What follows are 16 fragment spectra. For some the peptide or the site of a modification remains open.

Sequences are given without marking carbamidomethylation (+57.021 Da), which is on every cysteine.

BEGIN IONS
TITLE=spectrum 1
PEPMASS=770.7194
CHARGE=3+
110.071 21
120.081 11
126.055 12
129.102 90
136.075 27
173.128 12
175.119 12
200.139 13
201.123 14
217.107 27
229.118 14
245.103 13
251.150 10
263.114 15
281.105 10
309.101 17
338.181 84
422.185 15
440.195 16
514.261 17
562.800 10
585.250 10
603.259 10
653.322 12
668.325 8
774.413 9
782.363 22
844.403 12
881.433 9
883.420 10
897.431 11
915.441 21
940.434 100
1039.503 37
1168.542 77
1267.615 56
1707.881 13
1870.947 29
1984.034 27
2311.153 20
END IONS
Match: [Acetyl]-M[Oxidation]HLYLGAAKVEVGTEVTDYR (90%)
Taxon: Homo sapiens
Interpreted peaks:
- 940.434: y8
- 338.181: y2
- 1168.542: y10
- 1267.615: y11
- 1039.503: y9
- 1870.947: y17
- 1984.034: y18
- 136.075: Y immonium
- 782.363: y6
- 110.071: H immonium
- 915.441: b8
- 309.101: b2-H2O
- 440.195: b3
- 422.185: b3-H2O
- 263.114: b2-CH4SO
- 229.118: internal VE
- 201.123: internal VT
- 1707.881: y16
- 200.139: internal AK
- 653.322: y5
- 844.403: b7
- 173.128: internal VT-CO
- 175.119: y1
- 897.431: b8-H2O
- 251.150: internal HL
- 883.420: y7
- 585.250: b4-H2O
- 603.259: b4
- 562.800: b10-H2O++

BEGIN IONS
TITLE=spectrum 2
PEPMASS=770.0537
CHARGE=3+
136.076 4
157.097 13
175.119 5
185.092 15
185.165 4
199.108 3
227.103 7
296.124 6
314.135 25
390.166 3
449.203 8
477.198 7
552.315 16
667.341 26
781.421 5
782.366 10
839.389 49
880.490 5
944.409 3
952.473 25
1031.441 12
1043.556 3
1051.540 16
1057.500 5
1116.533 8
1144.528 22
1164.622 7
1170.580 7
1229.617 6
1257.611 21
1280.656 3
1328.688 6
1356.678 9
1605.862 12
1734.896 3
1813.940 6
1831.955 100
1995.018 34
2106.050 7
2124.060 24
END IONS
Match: SPEYPEGRDIIVIGN[Deamidated]DITYR (99%)
Taxon: Homo sapiens
Interpreted peaks:
- 1831.955: y16
- 839.389: y7
- 1995.018: y17
- 667.341: y5
- 314.135: b3
- 952.473: y8
- 2124.060: y18
- 1144.528: b10
- 1257.611: b11
- 1051.540: y9
- 552.315: y4
- 185.092: b2
- 157.097: a2
- 1605.862: y14
- 1031.441: b9
- 782.366: y6
- 1356.678: b12
- 449.203: a4
- 1116.533: a10
- 227.103: internal PE
- 1164.622: y10
- 2106.050: y18-H2O
- 477.198: b4
- 1813.940: y16-H2O
- 1328.688: a12
- 296.124: b3-H2O
- 1229.617: a11
- 175.119: y1
- 136.076: Y immonium
- 1734.896: y15
- 390.166: internal PEY
- 199.108: internal PE-CO

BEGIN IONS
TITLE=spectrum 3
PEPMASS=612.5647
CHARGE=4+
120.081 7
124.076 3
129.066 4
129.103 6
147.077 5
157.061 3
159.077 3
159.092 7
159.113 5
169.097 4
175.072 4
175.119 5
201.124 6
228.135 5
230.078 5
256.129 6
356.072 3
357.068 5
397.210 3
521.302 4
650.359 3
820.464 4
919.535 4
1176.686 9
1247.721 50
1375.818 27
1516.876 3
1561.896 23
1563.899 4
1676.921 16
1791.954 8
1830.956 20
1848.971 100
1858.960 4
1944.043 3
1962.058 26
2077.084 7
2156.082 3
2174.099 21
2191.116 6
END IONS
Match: SSVN[Ammonia-loss]DIGDDWKATRVGINIFTR (75%)
Interpreted peaks:
- 1848.971: y16
- 1247.721: y11
- 1375.818: y12
- 1962.058: y17
- 1561.896: y13
- 2174.099: y19
- 1830.956: y16-H2O
- 1676.921: y14
- 1176.686: y10
- 1791.954: y15
- 159.092: W immonium
- 120.081: F immonium
- 2077.084: y18
- 256.129: b3-H2O
- 147.077: a2
- 228.135: internal IN
- 175.119: y1
- 521.302: y13+++
- 919.535: y8
- 820.464: y7
- 175.072: b2
- 650.359: y5
- 1944.043: y17-H2O
- 157.061: b2-H2O
- 2156.082: y19-H2O

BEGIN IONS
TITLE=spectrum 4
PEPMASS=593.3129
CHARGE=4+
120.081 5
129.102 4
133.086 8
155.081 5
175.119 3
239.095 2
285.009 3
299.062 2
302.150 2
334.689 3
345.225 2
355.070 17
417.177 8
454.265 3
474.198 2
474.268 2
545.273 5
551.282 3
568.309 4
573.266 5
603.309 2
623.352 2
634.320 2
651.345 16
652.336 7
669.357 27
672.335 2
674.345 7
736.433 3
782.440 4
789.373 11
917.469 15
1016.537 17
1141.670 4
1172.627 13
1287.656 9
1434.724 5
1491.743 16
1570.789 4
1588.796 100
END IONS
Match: [Delta:H(2)C(2)]-KAEVNTIPGFDGVVKDAEEAVR (70%)
Interpreted peaks:
- 1588.796: y15
- 669.357: b6
- 1016.537: y9
- 1491.743: y14
- 651.345: b6-H2O
- 917.469: y8
- 1172.627: y11
- 789.373: y7
- 1287.656: y12
- 417.177: internal PGFD
- 674.345: y6
- 652.336: b6-NH3
- 155.081: internal PG
- 1434.724: y13
- 573.266: internal PGFDGV
- 120.081: F immonium
- 568.309: b5
- 1570.789: y15-H2O
- 782.440: b7
- 454.265: b4
- 175.119: y1
- 551.282: b5-NH3
- 474.198: internal PGFDG
- 603.309: y5
- 474.268: y4
- 302.150: internal PGF
- 345.225: y3

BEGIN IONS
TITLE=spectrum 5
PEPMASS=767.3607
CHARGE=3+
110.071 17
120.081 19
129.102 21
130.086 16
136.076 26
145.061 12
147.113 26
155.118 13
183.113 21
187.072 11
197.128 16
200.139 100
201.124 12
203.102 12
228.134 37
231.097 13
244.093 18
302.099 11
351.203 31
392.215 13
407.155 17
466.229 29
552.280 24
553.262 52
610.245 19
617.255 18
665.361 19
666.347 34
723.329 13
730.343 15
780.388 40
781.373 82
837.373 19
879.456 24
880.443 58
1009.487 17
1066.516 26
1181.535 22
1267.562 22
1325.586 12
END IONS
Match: NLNGAYLTEGSNGEVDISN[Deamidated]GFK (98%)
Taxon: Homo sapiens
Interpreted peaks:
- 200.139: a2
- 781.373: y7
- 880.443: y8
- 553.262: y5
- 228.134: b2
- 666.347: y6
- 351.203: y3
- 466.229: y4
- 136.076: Y immonium
- 147.113: y1
- 1066.516: y10
- 183.113: internal IS-H2O
- 129.102: y1-H2O
- 120.081: F immonium
- 1009.487: y9
- 407.155: internal SN[Deamidated]GF
- 130.086: y1-NH3
- 231.097: internal TE
- 203.102: internal TE-CO
- 145.061: internal GS
- 201.124: internal IS
- 187.072: internal EG

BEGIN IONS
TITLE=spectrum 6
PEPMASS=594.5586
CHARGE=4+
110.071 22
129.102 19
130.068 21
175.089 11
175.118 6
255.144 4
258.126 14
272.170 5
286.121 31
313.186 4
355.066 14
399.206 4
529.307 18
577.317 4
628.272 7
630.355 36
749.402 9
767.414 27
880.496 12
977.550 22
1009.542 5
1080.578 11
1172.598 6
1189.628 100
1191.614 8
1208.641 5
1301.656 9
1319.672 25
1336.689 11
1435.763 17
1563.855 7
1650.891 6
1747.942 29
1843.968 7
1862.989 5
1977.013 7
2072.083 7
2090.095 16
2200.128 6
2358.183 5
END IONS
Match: [Delta:H(2)C(2)]-MQLDNPSKVQQAELHTGSLPR (85%)
Taxon: Homo sapiens
Interpreted peaks:
- 630.355: y6
- 286.121: b2
- 1747.942: y16
- 767.414: y7
- 1319.672: y12-NH3
- 110.071: H immonium
- 130.068: a1
- 529.307: y5
- 1435.763: y13
- 2090.095: y19
- 258.126: a2
- 880.496: y8
- 1080.578: y10
- 1336.689: y12
- 749.402: y7-H2O
- 1191.614: y11-NH3
- 1977.013: y18
- 1843.968: y17-H2O
- 628.272: b5
- 1563.855: y14
- 2072.083: y19-H2O
- 1650.891: y15
- 175.118: y1
- 2200.128: y20-H2O
- 1009.542: y9
- 1208.641: y11
- 272.170: y2
- 399.206: b3
- 313.186: internal PSK
- 255.144: y2-NH3

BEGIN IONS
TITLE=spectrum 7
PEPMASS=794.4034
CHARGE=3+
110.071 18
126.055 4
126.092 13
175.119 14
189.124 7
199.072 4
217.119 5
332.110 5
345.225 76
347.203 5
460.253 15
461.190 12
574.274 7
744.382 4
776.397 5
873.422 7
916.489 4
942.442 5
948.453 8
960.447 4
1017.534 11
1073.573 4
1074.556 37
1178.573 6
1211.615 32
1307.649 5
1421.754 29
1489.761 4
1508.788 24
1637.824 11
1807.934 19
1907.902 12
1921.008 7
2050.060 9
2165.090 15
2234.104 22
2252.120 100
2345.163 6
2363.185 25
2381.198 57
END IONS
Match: TMW[Oxidation]LLRSSVNDIGDDWKATR with an M+1 precursor (45%) or TM[Oxidation]WLLRSSVNDIGDDWKATR with an M+1 precursor (15%)
Too few site-determining ions to place the modification firmly.
Interpreted peaks under the best match:
- 1074.556: y18++
- 175.119: y1
- 948.453: y8
- 873.422: y7-H2O
- 347.203: y3
- 776.397: y6
- 1489.761: b13

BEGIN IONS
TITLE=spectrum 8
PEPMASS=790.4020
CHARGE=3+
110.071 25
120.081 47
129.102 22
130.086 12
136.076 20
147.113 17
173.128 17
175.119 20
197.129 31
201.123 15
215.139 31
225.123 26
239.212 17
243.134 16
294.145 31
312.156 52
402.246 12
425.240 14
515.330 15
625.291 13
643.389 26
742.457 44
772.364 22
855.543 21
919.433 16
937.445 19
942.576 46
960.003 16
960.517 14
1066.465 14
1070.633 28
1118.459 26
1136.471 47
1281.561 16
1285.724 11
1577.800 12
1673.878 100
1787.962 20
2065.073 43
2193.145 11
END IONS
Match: [Acetyl]-SEREVFFM[Oxidation]NTQSIVQLVQR (70%)
Interpreted peaks:
- 120.081: F immonium
- 942.576: y8
- 742.457: y6
- 1070.633: y9
- 643.389: y5
- 772.364: b6-H2O
- 855.543: y7
- 175.119: y1
- 937.445: b7
- 1281.561: b10-H2O
- 919.433: b7-H2O
- 515.330: y4
- 1066.465: b8-H2O
- 625.291: b5-H2O
- 402.246: y3
- 1285.724: y11

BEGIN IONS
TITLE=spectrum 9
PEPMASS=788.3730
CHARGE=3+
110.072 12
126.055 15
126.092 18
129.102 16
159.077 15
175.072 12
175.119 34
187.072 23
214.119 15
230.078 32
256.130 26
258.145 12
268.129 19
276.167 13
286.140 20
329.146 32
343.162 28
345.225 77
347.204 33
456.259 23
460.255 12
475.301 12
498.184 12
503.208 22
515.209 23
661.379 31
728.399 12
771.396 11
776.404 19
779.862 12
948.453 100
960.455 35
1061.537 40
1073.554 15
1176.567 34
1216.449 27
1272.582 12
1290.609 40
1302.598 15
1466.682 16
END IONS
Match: NLLTVTSSDEMM[Oxidation]KSYVAWDR with an M+1 precursor (15%) or ADQQYECVAEIGEGAYGKVFK with an M+1 precursor (15%) or NLLTVTSSDEM[Oxidation]MKSYVAWDR with an M+1 precursor (5%)
Interpreted peaks under the best match:
- 175.119: y1
- 1466.682: b13
- 1302.598: y10

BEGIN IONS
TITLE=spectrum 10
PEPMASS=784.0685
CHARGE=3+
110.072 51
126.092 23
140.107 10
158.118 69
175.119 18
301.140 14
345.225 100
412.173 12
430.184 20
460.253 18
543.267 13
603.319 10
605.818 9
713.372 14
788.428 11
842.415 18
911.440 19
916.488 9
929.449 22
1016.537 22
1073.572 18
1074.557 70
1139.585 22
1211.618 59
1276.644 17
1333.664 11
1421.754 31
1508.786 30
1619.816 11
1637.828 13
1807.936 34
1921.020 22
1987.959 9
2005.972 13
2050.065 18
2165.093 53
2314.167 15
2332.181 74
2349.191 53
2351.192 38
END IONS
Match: KELVQVQTLM[Oxidation]DNMTLERER with an M+1 precursor (25%) or KELVQVQTLMDNM[Oxidation]TLERER with an M+1 precursor (15%)
Too few site-determining ions to place the modification firmly.
Interpreted peaks under the best match:
- 2349.191: parent
- 175.119: y1

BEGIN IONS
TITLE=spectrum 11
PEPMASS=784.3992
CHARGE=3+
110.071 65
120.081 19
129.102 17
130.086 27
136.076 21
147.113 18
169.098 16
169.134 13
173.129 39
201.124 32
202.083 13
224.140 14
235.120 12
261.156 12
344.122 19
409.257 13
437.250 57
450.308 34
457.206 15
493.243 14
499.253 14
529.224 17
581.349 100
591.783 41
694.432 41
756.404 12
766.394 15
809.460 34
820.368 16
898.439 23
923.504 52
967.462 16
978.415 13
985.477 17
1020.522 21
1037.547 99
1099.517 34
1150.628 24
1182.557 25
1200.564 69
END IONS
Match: FISFNKTM[Oxidation]SQLSSTLSRCVK with an M+1 precursor (80%)
Interpreted peaks:
- 1037.547: y9
- 1200.564: b10
- 591.783: b10-H2O++
- 130.086: y1-NH3
- 1182.557: b10-H2O
- 1150.628: y10
- 1020.522: y9-NH3
- 120.081: F immonium
- 147.113: y1
- 985.477: b8
- 129.102: y1-H2O
- 967.462: b8-H2O
- 493.243: b8++
- 261.156: b2

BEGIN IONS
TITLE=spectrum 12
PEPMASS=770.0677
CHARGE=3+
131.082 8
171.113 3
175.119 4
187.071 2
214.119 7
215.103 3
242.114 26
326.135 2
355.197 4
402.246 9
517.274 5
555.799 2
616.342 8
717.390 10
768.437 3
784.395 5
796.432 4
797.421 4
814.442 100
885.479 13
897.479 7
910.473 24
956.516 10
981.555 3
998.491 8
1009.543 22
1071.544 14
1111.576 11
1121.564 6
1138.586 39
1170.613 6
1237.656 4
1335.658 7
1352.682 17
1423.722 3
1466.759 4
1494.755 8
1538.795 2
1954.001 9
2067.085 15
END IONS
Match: [Delta:H(2)C(2)]-SQLGDRLNVEVDAAPTVDLNR (60%)
Interpreted peaks:
- 814.442: y7
- 1138.586: b10
- 242.114: b2
- 910.473: b8
- 1009.543: b9
- 1352.682: b12
- 2067.085: y19
- 1071.544: y10
- 885.479: y8
- 956.516: y9
- 717.390: y6
- 1954.001: y18
- 402.246: y3
- 1494.755: b14
- 616.342: y5
- 1335.658: b12-NH3
- 214.119: a2
- 1170.613: y11
- 1121.564: b10-NH3
- 517.274: y4
- 1466.759: a14
- 796.432: b7
- 1237.656: b11
- 175.119: y1
- 355.197: b3
- 797.421: y7-NH3
- 768.437: a7
- 1423.722: b13
- 215.103: internal VD
- 171.113: internal LG
- 187.071: internal DA

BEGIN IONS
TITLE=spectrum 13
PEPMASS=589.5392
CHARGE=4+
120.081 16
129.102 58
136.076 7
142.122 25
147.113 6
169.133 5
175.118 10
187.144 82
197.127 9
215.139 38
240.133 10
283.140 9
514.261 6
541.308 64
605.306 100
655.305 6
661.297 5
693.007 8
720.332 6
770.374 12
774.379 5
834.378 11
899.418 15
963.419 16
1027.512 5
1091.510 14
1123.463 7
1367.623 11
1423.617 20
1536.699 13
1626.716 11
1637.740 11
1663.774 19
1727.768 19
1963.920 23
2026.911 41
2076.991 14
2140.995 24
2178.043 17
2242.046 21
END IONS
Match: ITIGN[Deamidated]KTCVFEKENDPSVM[Oxidation]R (85%)
Taxon: Homo sapiens
Interpreted peaks:
- 605.306: y5
- 187.144: a2
- 541.308: y5-CH4SO
- 215.139: b2
- 2140.995: y18
- 1963.920: y17-CH4SO
- 2242.046: y19
- 1727.768: y14
- 1663.774: y14-CH4SO
- 2178.043: y19-CH4SO
- 963.419: y8
- 120.081: F immonium
- 899.418: y8-CH4SO
- 1091.510: y9
- 2076.991: y18-CH4SO
- 770.374: y7-CH4SO
- 1626.716: y13
- 834.378: y7
- 1367.623: y11
- 175.118: y1
- 197.127: b2-H2O
- 720.332: y6
- 1027.512: y9-CH4SO

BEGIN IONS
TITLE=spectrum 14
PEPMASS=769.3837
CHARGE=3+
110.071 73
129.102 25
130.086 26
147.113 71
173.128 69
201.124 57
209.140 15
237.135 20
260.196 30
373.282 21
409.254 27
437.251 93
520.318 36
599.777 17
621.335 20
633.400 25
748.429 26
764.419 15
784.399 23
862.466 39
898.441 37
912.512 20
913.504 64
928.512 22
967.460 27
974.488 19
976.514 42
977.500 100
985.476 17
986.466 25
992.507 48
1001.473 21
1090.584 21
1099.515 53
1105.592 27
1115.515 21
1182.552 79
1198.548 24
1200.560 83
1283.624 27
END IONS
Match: [Acetyl]-SYIKSNLELYQQYTAM[Oxidation]APK (30%)
Interpreted peaks:
- 977.500: b8
- 147.113: y1
- 130.086: y1-NH3
- 129.102: y1-H2O
- 1198.548: y10-H2O
- 1090.584: b9
- 621.335: b5
- 599.777: y10-H2O++

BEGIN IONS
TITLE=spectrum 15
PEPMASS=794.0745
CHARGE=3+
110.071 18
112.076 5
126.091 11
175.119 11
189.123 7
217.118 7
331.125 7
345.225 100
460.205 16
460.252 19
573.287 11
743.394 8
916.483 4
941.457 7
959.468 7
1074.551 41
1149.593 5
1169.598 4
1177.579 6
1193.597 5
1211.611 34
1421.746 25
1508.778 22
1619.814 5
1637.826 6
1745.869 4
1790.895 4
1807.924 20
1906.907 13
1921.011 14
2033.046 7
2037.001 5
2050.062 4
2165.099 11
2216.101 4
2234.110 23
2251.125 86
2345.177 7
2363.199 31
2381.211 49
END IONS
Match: none found

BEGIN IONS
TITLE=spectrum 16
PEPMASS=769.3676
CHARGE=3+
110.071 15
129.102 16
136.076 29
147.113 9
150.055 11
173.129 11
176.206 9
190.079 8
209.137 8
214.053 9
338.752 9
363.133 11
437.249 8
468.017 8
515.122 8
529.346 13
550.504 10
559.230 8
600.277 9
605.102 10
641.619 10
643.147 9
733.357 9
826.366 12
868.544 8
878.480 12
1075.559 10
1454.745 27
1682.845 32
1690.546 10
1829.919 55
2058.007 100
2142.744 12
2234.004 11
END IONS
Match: TM[Oxidation]NNFLDREQYGQ[Deamidated]YALAVR (65%)
Interpreted peaks:
- 2058.007: y17
- 1829.919: y15
- 1682.845: y14
- 136.076: Y immonium
- 1454.745: y12
- 529.346: y5
- 878.480: y8
- 363.133: b3

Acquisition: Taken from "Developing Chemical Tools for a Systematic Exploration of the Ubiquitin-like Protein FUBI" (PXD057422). The sample was prepared from Homo sapiens. Digestion of the proteins employed trypsin. The measurements were made on Orbitrap Exploris 480. These are deconvoluted peaks, so an ion of higher charge, the precursor included, can appear at its 1+ m/z.